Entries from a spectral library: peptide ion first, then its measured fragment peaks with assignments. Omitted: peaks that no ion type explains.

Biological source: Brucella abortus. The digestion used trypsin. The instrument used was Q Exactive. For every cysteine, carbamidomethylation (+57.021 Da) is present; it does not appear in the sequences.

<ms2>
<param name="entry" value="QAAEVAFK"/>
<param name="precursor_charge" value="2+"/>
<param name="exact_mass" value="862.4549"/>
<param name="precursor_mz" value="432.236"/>
<mz>294.182 147.113 552.280 365.219 423.230 120.081 464.288 129.103 201.087 481.242 130.087 664.368 382.172 593.332 182.093 300.156 383.157 575.320 173.093 172.108 254.114 183.077 735.408 371.193 253.130 276.171 191.118 699.348 171.113 200.104 272.126 282.144 143.082 219.113</mz>
<relInt>100 90 88 85 81 76 75 69 65 61 58 56 44 40 32 29 29 28 24 22 22 19 18 17 14 12 11 11 5 4 4 4 3 3</relInt>
<ann>"y2" "y1" "b6-H2O" "y3" "precursor-H2O++" "imm F" "y4" "y1-H2O" "internal AE" "b5-H2O" "y1-NH3" "y6" "b4-H2O" "y5" "b2-H2O" "internal AEV" "b4-NH3" "y5-H2O" "internal AE-CO" "a2" "b3-NH3" "b2-NH3" "y7" "internal AAEV" "b3-H2O" "y2-H2O" "internal AF-CO" "b7-H2O" "internal VA" "b2" "internal AAE" "internal AEV-H2O" "internal AA" "internal AF"</ann>
</ms2>
Confidence: 0.99

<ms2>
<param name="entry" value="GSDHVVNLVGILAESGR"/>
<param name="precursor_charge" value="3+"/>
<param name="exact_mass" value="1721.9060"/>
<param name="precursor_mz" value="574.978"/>
<mz>802.444 519.255 632.336 822.414 978.512 709.330 175.120 157.134 448.215 319.173 496.208 595.276 185.129 805.396 411.708</mz>
<relInt>100 76 71 52 39 39 35 26 26 24 11 9 9 8 7</relInt>
<ann>"y8" "y5" "y6" "b8" "b10" "b7" "y1" "internal LA-CO" "y4" "y3" "b5" "b6" "internal LA" "b8-NH3" "b8++"</ann>
</ms2>
Confidence: 0.99